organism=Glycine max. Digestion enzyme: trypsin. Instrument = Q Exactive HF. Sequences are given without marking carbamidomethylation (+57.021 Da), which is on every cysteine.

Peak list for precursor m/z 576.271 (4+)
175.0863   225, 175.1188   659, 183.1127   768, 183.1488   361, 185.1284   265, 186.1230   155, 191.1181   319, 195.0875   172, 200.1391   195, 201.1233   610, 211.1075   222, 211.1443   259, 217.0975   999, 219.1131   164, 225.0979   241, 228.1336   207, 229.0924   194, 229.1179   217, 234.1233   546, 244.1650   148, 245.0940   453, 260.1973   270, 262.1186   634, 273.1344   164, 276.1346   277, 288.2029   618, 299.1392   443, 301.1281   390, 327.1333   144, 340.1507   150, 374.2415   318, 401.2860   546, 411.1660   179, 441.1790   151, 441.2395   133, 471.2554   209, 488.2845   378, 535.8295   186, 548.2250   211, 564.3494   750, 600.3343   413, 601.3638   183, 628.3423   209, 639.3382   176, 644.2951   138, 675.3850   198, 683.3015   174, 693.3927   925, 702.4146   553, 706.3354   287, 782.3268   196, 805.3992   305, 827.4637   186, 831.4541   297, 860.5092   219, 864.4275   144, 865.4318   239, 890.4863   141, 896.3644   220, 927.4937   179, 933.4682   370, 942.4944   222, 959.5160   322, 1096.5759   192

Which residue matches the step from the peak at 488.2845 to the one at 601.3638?
Here the gap is 113.0793, a match for leucine or isoleucine (L/I) with its residue mass of 113.0841.

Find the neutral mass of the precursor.
It comes to 2301.055 Da, via (m/z − 1.00728) × 4.

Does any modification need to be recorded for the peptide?
No modification to report.

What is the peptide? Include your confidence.
FNFSHGTHDYHQETLNNLK (confident)

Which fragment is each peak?
260.1973 is y2; 374.2415 is y3; 488.2845 is y4; 601.3638 is y5; 702.4146 is y6; 831.4541 is y7; 959.5160 is y8; 1096.5759 is y9; 262.1186 is b2; 471.2554 is y4-17; 942.4944 is y8-17; 245.0940 is b2-17; 234.1233 is a2

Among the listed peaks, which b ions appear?
b2.